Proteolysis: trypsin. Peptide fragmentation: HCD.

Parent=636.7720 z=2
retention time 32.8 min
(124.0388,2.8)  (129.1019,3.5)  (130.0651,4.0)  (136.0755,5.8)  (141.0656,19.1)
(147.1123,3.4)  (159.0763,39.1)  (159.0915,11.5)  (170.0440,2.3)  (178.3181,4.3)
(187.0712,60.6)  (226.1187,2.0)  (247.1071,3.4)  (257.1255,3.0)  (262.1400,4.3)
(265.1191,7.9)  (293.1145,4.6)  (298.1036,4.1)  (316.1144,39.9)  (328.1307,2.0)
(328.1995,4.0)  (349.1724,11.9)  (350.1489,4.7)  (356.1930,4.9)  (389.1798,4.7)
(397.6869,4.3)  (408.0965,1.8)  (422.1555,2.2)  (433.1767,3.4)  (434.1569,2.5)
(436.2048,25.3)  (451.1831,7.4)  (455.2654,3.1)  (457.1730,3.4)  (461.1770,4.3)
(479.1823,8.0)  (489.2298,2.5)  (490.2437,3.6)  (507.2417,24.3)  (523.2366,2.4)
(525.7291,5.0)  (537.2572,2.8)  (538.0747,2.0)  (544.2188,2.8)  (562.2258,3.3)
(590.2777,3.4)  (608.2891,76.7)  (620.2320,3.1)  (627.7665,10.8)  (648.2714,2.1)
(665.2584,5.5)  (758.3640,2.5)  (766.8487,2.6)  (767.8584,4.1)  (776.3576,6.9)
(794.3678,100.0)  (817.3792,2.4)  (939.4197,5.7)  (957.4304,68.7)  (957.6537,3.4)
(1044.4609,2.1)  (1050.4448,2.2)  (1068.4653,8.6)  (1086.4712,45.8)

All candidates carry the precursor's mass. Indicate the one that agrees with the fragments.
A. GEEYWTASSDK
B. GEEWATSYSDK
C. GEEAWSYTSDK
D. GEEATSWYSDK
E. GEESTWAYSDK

A fits best.

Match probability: 0.99
Peak annotations:
ion	m/z
y1	147.1123
y2	262.1400
y3	349.1724
y4	436.2048
y5	507.2417
y6	608.2891
y7	794.3678
y7++	397.6869
y8	957.4304
y9	1086.4712
b2	187.0712
b3	316.1144
b4	479.1823
b5	665.2584
y1-H2O	129.1019
y5-H2O	489.2298
y6-H2O	590.2777
y7-H2O	776.3576
y8-H2O	939.4197
y9-H2O	1068.4653
b3-H2O	298.1036
a2	159.0763
a4	451.1831
prec-H2O++	627.7665
int EY-CO	265.1191
int EY	293.1145
int YW	350.1489
int EEY	422.1555
imm. Y	136.0755
imm. W	159.0915